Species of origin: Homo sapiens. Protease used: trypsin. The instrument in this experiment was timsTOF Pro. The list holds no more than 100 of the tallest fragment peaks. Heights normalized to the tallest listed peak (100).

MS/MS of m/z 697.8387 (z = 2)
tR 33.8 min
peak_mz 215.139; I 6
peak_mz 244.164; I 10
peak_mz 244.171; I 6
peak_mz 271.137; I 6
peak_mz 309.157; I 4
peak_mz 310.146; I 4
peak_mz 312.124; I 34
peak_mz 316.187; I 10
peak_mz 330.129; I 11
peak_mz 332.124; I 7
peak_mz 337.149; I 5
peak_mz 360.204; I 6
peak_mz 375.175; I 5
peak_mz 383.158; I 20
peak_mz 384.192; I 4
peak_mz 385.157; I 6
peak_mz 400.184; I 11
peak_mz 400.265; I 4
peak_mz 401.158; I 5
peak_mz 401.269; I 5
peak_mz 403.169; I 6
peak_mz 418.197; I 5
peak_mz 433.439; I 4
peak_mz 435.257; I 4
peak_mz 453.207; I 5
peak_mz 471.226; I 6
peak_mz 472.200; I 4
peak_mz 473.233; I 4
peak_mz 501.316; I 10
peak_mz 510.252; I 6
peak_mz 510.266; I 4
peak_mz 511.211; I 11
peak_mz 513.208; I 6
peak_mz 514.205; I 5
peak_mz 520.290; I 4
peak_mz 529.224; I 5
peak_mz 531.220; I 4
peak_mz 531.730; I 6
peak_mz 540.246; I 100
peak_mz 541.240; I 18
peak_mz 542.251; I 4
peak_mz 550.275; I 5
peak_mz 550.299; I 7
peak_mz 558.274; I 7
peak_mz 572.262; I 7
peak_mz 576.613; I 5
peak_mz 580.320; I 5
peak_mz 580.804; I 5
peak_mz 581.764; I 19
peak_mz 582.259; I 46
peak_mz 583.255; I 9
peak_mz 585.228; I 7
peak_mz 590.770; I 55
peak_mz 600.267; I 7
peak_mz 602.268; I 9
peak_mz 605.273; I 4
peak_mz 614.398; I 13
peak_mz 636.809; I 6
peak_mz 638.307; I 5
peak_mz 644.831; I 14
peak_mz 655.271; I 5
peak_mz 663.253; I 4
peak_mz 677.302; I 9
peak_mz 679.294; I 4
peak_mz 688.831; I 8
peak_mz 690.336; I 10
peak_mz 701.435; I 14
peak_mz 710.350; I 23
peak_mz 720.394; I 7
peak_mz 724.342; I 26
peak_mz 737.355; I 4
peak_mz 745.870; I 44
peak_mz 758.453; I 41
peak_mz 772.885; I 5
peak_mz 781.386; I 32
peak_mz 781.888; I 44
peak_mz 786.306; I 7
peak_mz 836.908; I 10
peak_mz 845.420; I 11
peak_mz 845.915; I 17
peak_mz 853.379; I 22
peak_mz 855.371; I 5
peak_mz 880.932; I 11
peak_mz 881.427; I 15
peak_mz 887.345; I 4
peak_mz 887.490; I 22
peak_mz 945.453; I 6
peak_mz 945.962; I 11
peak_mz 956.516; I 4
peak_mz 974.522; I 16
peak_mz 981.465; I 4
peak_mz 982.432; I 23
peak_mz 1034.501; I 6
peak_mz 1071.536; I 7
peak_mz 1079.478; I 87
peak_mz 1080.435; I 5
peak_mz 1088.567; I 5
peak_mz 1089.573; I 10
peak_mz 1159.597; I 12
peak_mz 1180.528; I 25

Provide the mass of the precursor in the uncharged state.
It is 1393.663 Da, since (m/z − 1.00728) × 2 gives that value.

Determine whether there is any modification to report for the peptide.
Yes, record propionamide on C7.

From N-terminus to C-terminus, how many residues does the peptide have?
The peptide is 11 residues long.

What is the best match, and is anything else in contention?
TLTPEEC(+71.04)QQFK
Estimated confidence: 0.99

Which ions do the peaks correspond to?
215.139  b2
316.187  b3
418.197  y6-H2O^2+
531.730  y8-NH3^2+
540.246  y8^2+
550.299  y4
581.764  y9-H2O^2+
582.259  y9-NH3^2+
590.770  y9^2+
638.307  y10-H2O^2+
688.831  parent-H2O^2+
724.342  y5
786.306  int PEEC(+71.04)QQ
853.379  y6
982.432  y7
1079.478  y8
1180.528  y9

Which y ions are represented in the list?
y4, y5, y6, y7, y8 and y9.

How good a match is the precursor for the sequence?
Theoretical m/z 697.8347; mass error +5.8 ppm.

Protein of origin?
Septin-7 (SEPTIN7, Q16181), residues 198 to 208.